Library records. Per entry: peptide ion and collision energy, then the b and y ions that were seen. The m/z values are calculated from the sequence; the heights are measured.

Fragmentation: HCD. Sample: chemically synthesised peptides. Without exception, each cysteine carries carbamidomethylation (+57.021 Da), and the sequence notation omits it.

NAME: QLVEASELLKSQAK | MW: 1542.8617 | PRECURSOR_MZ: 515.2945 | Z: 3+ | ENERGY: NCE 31
(602.333, 100) "y11^2"
(537.811, 79) "y10^2"
(651.867, 65) "y12^2"
(561.336, 35) "y5"
(502.293, 33) "y9^2"
(433.241, 29) "y4"
(147.113, 28) "y1"
(674.420, 28) "y6"
(787.504, 16) "y7"
(242.150, 13) "b2"
(394.255, 12) "y7^2"
(218.150, 11) "y2"
(1003.578, 9) "y9"
(916.546, 7) "y8"
(1074.615, 7) "y10"
(341.218, 6) "b3"
(458.777, 6) "y8^2"
(708.409, 6) "y13^2"
(337.713, 4) "y6^2"
(699.385, 4) "b13^2"
(346.208, 2) "y3"
(556.322, 2) "b10^2"
(663.867, 2) "b12^2"
(870.457, 2) "b8"
(1203.658, 2) "y11"

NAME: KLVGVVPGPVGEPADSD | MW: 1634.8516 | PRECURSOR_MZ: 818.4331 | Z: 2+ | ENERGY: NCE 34
(504.194, 100) "y5"
(596.413, 67) "b6"
(497.345, 39) "b5"
(1040.453, 27) "y11"
(341.255, 20) "b3"
(1132.672, 20) "b12"
(221.077, 15) "y2"
(750.487, 11) "b8"
(946.608, 10) "b10"
(336.104, 7) "y3"
(886.379, 5) "y9"
(242.186, 4) "b2"
(398.276, 4) "b4"
(943.400, 4) "y10"
(1003.630, 4) "b11"
(134.045, 3) "y1"
(407.141, 3) "y4"
(693.466, 3) "b7"
(847.540, 3) "b9"
(1139.521, 3) "y12"
(690.258, 2) "y7"
(424.274, 1) "b9^2"
(633.236, 1) "y6"

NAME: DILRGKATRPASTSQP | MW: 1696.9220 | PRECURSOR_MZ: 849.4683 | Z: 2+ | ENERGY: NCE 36
(791.955, 100) "y15^2"
(1200.633, 19) "y12"
(498.303, 15) "b4"
(727.907, 15) "b14^2"
(229.118, 12) "b2"
(735.413, 8) "y14^2"
(116.071, 7) "y1"
(506.307, 7) "b9^2"
(678.871, 7) "y13^2"
(1015.517, 7) "y10"
(687.331, 5) "y7"
(1011.606, 5) "b9"
(342.202, 4) "b3"
(1143.612, 4) "y11"
(683.420, 3) "b6"
(843.432, 3) "y8"
(944.480, 3) "y9"

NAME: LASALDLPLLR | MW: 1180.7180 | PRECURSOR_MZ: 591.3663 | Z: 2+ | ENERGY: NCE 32
(726.451, 100) "y6"
(498.340, 72) "y4"
(997.604, 66) "y9"
(611.424, 65) "y5"
(839.535, 60) "y7"
(185.128, 46) "b2"
(272.160, 25) "b3"
(910.572, 25) "y8"
(343.198, 16) "b4"
(1068.641, 15) "y10"
(175.119, 10) "y1"
(420.271, 4) "y7^2"
(456.282, 4) "b5"
(571.309, 4) "b6"
(288.203, 2) "y2"
(306.216, 2) "y5^2"
(401.287, 2) "y3"
(684.393, 1) "b7"

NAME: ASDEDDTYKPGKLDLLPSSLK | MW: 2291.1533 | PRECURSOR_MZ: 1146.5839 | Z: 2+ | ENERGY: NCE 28
(1267.762, 100) "y12"
(531.314, 94) "y5"
(1761.854, 32) "b16"
(757.482, 24) "y7"
(888.001, 23) "y16^2"
(897.311, 20) "b8"
(830.488, 17) "y15^2"
(1010.036, 17) "y18^2"
(644.398, 16) "y6"
(734.247, 14) "b7"
(1395.857, 14) "y13"
(1073.531, 12) "b20^2"
(1535.686, 10) "b14"
(985.593, 8) "y9"
(1025.406, 8) "b9"
(633.200, 7) "b6"
(347.229, 6) "y3"
(945.515, 6) "y17^2"
(1016.989, 6) "b19^2"
(1170.709, 6) "y11"
(1307.575, 6) "b12"
(1558.920, 6) "y14"
(872.509, 5) "y8"
(260.197, 4) "y2"
(881.431, 4) "b16^2"
(1067.549, 4) "y19^2"

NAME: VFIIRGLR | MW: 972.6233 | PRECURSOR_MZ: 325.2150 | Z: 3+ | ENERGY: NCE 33
(437.785, 100) "y7^2"
(364.250, 74) "y6^2"
(175.119, 45) "y1"
(345.224, 26) "y3"
(307.708, 19) "y5^2"
(247.144, 4) "b2"
(251.166, 4) "y4^2"
(614.410, 4) "y5"
(288.203, 3) "y2"
(501.326, 3) "y4"

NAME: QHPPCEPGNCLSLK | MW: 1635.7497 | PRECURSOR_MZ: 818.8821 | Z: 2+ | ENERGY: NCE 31
(686.323, 100) "y12^2"
(1371.640, 41) "y12"
(888.461, 19) "y8"
(266.125, 14) "b2"
(1274.587, 13) "y11"
(637.797, 9) "y11^2"
(147.113, 7) "y1"
(347.229, 6) "y3"
(260.197, 4) "y2"
(363.178, 3) "b3"
(620.344, 2) "y5"
(754.853, 2) "y13^2"
(1017.503, 2) "y9"
(1177.534, 2) "y10"

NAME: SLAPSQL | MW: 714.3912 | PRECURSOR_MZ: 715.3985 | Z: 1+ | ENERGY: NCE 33
(444.245, 100) "y4"
(260.160, 27) "y2"
(515.282, 20) "y5"
(201.123, 18) "b2"
(347.193, 18) "y3"
(272.160, 9) "b3"
(369.213, 3) "b4"
(584.304, 2) "b6"

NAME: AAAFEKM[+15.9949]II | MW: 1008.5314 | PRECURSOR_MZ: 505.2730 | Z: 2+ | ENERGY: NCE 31
(765.360, 100) "b7"
(132.102, 90) "y1"
(143.081, 90) "b2"
(878.444, 38) "b8"
(214.119, 32) "b3"
(618.325, 27) "b6"
(245.186, 24) "y2"
(520.316, 23) "y4"
(649.359, 21) "y5"
(796.427, 21) "y6"
(867.464, 19) "y7"
(392.221, 14) "y3"
(383.184, 11) "b7^2"
(490.230, 10) "b5"

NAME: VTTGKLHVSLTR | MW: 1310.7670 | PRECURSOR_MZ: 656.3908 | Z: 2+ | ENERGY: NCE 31
(712.410, 100) "y6"
(556.333, 87) "y10^2"
(825.494, 86) "y7"
(606.857, 70) "y11^2"
(575.351, 36) "y5"
(476.283, 35) "y4"
(1111.658, 32) "y10"
(505.809, 31) "y9^2"
(600.372, 24) "b6"
(1010.611, 24) "y9"
(175.119, 17) "y1"
(477.298, 16) "y8^2"
(201.123, 15) "b2"
(737.430, 12) "b7"
(953.589, 12) "y8"
(487.287, 10) "b5"
(836.499, 10) "b8"
(276.167, 7) "y2"
(356.709, 5) "y6^2"
(359.193, 5) "b4"
(389.251, 5) "y3"
(413.251, 5) "y7^2"
(1212.706, 4) "y11"
(923.531, 2) "b9"
(1137.663, 2) "b11"